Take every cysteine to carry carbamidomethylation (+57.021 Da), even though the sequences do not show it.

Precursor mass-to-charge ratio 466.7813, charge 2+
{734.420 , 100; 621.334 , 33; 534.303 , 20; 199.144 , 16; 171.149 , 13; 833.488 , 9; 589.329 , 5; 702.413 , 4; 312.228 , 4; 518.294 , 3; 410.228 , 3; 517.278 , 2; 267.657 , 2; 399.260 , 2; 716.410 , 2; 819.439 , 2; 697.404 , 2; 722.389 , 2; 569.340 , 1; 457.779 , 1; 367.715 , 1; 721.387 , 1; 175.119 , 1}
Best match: VVLSPYVR
ID confidence: near certain
Modified residues: none
Molecular formula: C44H73N11O11
Calculated monoisotopic mass: 931.5491 Da
Mass error: -1.1 ppm
Share of listed intensity explained: 90%
Bond coverage: 5 of 7
Fragment annotation:
{734.420 , 100 (y6); 621.334 , 33 (y5); 534.303 , 20 (y4); 199.144 , 16 (b2); 171.149 , 13 (a2); 833.488 , 9 (y7); 589.329 , 5 (n/a); 702.413 , 4 (n/a); 312.228 , 4 (b3); 518.294 , 3 (n/a); 410.228 , 3 (n/a); 517.278 , 2 (y4-17); 267.657 , 2 (y4^2); 399.260 , 2 (b4); 716.410 , 2 (y6-18); 819.439 , 2 (n/a); 697.404 , 2 (n/a); 722.389 , 2 (n/a); 569.340 , 1 (n/a); 457.779 , 1 (parent-18^2); 367.715 , 1 (y6^2); 721.387 , 1 (n/a); 175.119 , 1 (y1)}

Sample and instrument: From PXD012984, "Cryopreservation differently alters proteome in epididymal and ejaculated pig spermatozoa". Sampled organism(s): Sus scrofa domesticus. The digestion used trypsin. MS/MS acquired on TripleTOF 5600.